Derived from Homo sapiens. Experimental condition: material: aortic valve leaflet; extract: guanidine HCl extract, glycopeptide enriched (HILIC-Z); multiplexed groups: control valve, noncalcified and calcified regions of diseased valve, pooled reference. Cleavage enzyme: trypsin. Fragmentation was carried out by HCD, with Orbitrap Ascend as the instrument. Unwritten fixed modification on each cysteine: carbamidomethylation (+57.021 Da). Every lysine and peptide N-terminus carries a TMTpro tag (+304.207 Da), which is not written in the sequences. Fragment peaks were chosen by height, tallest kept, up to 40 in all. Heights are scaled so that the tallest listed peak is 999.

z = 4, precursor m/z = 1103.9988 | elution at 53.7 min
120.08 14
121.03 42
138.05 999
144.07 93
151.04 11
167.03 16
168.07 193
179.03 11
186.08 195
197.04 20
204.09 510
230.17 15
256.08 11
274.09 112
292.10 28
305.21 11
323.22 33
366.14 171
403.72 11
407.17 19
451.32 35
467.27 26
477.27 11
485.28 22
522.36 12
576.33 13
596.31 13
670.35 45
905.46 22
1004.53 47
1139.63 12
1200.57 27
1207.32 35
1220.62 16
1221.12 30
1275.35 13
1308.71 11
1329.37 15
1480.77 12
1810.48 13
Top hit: none found